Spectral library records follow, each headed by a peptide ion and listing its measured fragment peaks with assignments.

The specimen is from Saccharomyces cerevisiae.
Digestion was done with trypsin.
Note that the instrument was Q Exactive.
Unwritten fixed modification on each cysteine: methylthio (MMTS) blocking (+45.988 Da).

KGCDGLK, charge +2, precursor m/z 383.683
66.32 1
72.08 1
84.08 100 K-NH3 immonium
86.09 1
86.10 24 L/I immonium
97.49 2
101.11 3 a(1)
110.07 6
129.10 35 y(1)-H2O
130.09 19 y(1)-NH3
136.08 18
147.11 23 y(1)
169.10 3 b(2)-NH3
192.10 4
207.02 1
209.10 1
218.15 1
237.12 4
258.14 2
260.20 1 y(2)
275.17 2
317.22 11 y(3)
322.05 1 int GCD
375.17 11 parent-NH3++
379.07 3 int GCDG
433.12 4 b(4)-NH3
437.21 5
450.15 1 b(4)
464.16 6
490.14 2 b(5)-NH3
503.28 1
504.28 3
507.17 1 b(5)
550.29 1
552.31 1
575.23 2
581.24 3 y(5)
592.26 3 a(6)
603.22 1 b(6)-NH3
604.33 3
605.32 3
620.25 2 b(6)
638.26 24 y(6)
How sure: 0.99

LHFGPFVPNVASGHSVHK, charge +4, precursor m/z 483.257
136.07 26
143.12 14
147.11 46 y(1)
158.96 12
167.08 8
171.11 7
173.13 13
175.12 10
186.12 27
187.14 96
197.13 9
199.11 8
201.12 11
212.10 76
215.14 27
217.13 7
227.10 8
233.16 13
243.13 8
251.15 30 b(2)
261.16 11
284.17 9 y(2)
294.18 7
311.17 34 int VPN
359.24 7
370.15 14
371.19 8
398.22 9 b(3)
470.27 10 y(4)
474.26 9
475.26 11
518.27 8 y(10)++
539.26 9
558.29 12 y(11)-NH3++
566.80 14 y(11)++
586.28 9
603.32 11
664.35 10 y(6)
671.36 36
686.31 9
699.36 100 b(6)
708.34 13
720.32 31
738.42 11
749.39 14
750.40 84
751.39 58 y(7)
771.43 8
798.42 26 b(7)
822.42 47 y(8)
823.41 13
833.40 11
867.45 10
How sure: 0.99